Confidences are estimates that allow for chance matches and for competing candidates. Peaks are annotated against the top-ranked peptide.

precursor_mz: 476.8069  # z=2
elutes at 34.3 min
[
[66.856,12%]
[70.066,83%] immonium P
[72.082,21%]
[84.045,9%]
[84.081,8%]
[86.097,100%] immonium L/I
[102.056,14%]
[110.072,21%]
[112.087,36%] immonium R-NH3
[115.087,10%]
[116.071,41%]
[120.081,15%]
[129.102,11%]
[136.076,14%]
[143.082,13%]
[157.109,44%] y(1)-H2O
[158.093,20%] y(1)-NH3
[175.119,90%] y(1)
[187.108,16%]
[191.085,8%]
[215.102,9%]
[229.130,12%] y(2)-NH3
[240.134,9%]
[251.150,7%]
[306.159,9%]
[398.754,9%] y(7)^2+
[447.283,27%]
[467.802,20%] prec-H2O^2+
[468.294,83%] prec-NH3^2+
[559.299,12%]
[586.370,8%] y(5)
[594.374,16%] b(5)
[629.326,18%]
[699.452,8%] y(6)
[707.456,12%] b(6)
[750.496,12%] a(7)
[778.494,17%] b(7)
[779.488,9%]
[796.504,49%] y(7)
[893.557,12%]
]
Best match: RPLLNLAR, probability 0.99
Monoisotopic mass: 951.5978 Da
Backbone bonds with an ion: 6 of 7
Protein: DUF3137 domain-containing protein (MXAN_0957, Q1DDQ5)
Species: Myxococcus xanthus
Measured neutral mass: 951.599 Da
Order not fixed by the main ion series: L4-N5

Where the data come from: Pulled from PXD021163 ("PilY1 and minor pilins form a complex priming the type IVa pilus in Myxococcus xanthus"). Sampled organism(s): Myxococcus xanthus DK 1622. Experimental condition: strain: DK1622 derivative. Protease: trypsin. Data were collected on Q Exactive.